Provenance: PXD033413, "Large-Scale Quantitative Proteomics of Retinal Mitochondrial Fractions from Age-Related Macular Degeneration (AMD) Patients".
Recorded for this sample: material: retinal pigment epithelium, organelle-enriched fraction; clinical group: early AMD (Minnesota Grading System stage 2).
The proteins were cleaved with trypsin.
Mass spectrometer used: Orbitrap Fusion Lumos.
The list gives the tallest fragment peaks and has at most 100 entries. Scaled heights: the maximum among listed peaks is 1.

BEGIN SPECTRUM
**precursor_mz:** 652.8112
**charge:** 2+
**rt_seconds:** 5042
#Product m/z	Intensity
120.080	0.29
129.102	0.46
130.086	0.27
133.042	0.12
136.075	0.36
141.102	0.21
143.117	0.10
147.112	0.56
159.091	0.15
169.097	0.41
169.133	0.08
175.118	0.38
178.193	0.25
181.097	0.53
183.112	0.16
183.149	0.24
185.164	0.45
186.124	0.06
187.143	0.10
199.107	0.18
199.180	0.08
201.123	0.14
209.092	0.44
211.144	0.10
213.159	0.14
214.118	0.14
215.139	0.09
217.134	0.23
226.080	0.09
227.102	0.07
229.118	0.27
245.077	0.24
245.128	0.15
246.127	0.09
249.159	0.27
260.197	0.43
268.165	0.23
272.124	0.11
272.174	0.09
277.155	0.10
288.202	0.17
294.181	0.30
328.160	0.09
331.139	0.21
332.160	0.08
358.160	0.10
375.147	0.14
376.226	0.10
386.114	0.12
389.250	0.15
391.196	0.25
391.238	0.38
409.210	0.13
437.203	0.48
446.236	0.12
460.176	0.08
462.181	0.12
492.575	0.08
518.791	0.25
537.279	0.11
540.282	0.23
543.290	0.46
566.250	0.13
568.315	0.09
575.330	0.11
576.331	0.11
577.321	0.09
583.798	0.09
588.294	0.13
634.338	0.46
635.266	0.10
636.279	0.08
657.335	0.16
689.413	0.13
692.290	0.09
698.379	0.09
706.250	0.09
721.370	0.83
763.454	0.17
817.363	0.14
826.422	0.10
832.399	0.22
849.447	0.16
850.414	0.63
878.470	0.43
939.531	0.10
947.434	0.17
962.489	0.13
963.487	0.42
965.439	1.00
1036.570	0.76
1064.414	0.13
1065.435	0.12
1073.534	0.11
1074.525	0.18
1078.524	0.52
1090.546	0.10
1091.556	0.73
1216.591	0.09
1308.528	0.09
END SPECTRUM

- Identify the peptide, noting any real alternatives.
  1. EPLDESGWMIK	99%

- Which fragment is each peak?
  129.102 [y1-H2O]; 130.086 [y1-NH3]; 147.112 [y1]; 159.091 [immonium W]; 199.107 [a2]; 209.092 [b2-H2O]; 227.102 [b2]; 260.197 [y2]; 331.139 [internal SGW]; 358.160 [internal LDE]; 375.147 [internal GWM]; 391.238 [y3]; 437.203 [b4-H2O]; 462.181 [internal SGWM]; 566.250 [b5-H2O]; 577.321 [y4]; 588.294 [y10++]; 634.338 [y5]; 721.370 [y6]; 832.399 [y7-H2O]; 850.414 [y7]; 947.434 [y8-H2O]; 965.439 [y8]; 1078.524 [y9]
Looks chimeric with: LVQNC(cam)LWTLR (2+), giving 175.118 [y1]; 213.159 [b2]; 288.202 [y2]; 389.250 [y3]; 575.330 [y4]; 962.489 [y7]; 1090.546 [y8]